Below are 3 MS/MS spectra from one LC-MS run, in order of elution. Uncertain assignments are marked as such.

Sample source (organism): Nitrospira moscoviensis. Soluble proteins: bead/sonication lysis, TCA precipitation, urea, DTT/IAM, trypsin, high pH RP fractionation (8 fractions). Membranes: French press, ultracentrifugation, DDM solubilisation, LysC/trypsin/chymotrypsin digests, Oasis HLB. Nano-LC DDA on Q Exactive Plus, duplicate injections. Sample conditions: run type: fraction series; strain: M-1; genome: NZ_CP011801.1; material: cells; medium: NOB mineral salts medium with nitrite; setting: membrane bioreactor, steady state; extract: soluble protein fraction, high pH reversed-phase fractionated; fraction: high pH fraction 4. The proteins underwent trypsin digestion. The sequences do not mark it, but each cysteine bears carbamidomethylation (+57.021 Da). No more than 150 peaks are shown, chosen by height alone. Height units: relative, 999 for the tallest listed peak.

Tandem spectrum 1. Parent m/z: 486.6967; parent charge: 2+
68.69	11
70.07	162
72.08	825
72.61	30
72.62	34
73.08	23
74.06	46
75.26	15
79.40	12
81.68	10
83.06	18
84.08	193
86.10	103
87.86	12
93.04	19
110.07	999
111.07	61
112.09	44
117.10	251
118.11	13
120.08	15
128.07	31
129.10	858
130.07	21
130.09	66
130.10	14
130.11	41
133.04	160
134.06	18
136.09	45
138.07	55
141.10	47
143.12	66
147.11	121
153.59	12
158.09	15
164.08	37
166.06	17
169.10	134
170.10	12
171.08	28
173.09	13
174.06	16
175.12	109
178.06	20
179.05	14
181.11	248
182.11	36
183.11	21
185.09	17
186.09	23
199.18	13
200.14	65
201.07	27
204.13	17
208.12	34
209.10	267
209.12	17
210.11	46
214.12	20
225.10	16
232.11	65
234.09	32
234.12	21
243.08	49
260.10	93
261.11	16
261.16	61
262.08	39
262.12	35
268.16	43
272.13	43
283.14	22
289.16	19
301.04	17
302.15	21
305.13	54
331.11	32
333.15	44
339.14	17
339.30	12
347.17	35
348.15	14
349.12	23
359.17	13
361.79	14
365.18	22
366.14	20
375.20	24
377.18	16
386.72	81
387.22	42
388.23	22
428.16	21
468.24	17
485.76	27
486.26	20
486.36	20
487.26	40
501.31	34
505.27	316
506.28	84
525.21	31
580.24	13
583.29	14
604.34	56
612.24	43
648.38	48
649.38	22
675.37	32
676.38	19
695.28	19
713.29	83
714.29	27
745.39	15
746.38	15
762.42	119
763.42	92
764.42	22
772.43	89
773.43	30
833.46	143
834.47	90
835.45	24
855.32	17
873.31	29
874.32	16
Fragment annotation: {"72.08": "immonium V", "73.08": "immonium V isotope", "74.06": "immonium T", "84.08": "immonium K-NH3", "129.10": "y1-H2O", "130.09": "y1-NH3", "133.04": "immonium C(cam)", "147.11": "y1", "232.11": "a2", "260.10": "b2", "261.11": "b2 isotope", "333.15": "a3", "347.17": "y2-H2O", "348.15": "y2-NH3", "365.18": "y2", "428.16": "y6-H2O^2+", "525.21": "y3", "612.24": "y4", "695.28": "y5-H2O", "713.29": "y5", "855.32": "y6-H2O", "873.31": "y6", "874.32": "y6 isotope"}
Likeliest peptide: VCTSCW(diox)K, probability 0.75; else something else, probability 0.25

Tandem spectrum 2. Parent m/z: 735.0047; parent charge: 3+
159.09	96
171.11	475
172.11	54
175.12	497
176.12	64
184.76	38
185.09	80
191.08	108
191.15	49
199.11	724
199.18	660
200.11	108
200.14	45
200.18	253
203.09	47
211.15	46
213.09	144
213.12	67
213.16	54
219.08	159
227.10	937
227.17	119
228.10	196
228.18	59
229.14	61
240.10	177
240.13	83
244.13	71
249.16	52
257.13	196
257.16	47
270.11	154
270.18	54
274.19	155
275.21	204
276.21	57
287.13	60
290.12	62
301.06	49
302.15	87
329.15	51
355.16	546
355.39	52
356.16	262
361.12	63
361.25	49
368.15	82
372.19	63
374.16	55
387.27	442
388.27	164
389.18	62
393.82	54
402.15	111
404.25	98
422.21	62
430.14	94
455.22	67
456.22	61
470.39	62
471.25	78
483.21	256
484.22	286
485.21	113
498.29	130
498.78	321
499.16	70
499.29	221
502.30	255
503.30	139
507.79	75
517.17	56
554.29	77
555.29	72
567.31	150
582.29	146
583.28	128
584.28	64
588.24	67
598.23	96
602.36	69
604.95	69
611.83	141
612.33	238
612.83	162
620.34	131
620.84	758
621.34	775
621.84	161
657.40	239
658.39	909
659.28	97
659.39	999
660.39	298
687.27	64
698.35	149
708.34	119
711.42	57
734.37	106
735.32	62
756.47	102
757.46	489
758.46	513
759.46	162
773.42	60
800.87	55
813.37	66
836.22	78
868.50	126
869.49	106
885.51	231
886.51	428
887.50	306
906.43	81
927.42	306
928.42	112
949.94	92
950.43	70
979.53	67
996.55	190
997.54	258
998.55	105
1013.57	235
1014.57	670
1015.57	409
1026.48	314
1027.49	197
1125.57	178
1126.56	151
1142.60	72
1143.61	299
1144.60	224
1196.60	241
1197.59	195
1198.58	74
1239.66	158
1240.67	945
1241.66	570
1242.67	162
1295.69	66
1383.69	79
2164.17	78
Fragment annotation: {"171.11": "b2", "172.11": "b2 isotope", "275.21": "y2", "276.21": "y2 isotope", "302.15": "b3", "389.18": "b4", "404.25": "y3", "567.31": "y4", "698.35": "y5", "813.37": "y6", "906.43": "y16^2+", "927.42": "y7", "928.42": "y7 isotope", "949.94": "y17^2+", "950.43": "y17^2+ isotope", "1026.48": "y8", "1027.49": "y8 isotope", "1125.57": "y9", "1196.60": "y10", "1295.69": "y11"}
Likeliest peptide: VAMSPDGCSVAVVNDMYEKK as its M+3 isotope, probability 0.90
Bonds covered: 13 of 19

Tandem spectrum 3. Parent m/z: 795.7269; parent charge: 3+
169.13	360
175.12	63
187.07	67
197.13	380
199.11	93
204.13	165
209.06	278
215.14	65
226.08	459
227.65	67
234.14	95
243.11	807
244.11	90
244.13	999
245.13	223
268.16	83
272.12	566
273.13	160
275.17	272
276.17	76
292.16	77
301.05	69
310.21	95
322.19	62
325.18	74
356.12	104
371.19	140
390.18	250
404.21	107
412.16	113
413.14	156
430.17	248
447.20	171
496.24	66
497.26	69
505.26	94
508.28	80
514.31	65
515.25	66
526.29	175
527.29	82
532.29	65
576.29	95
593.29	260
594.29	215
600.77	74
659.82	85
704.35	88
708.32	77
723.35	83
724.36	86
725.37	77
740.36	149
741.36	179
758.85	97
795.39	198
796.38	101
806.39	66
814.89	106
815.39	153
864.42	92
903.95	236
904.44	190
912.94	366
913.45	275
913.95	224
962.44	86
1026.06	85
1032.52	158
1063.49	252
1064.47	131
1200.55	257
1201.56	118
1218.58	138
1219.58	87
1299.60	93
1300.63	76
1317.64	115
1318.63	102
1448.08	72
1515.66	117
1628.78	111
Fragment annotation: {"169.13": "internal PV-CO", "197.13": "internal PV", "204.13": "y2", "215.14": "internal LT", "226.08": "b2-NH3", "243.11": "b2", "244.13": "y5-H2O^2+", "268.16": "internal GLP", "275.17": "y3", "310.21": "internal LPV", "390.18": "b3", "404.21": "y4", "430.17": "b4-NH3", "447.20": "b4", "505.26": "y5", "526.29": "internal PVLTD", "527.29": "internal PVLTD isotope", "576.29": "y6", "600.77": "y11^2+", "704.35": "y7", "795.39": "p^3+", "814.89": "y15^2+", "815.39": "y8-H2O", "864.42": "y16^2+", "903.95": "y17-H2O^2+", "904.44": "y17-H2O^2+ isotope", "912.94": "y17^2+", "913.45": "y17^2+ isotope", "913.95": "y17^2+ 2nd isotope", "962.44": "y9", "1063.49": "y10", "1200.55": "y11", "1201.56": "y11 isotope", "1299.60": "y12", "1515.66": "y14", "1628.78": "y15"}
Likeliest peptide: NQFGLPVLTDVHTEEQATEAGK as its M+1 isotope, probability 0.99
Bonds covered: 17 of 21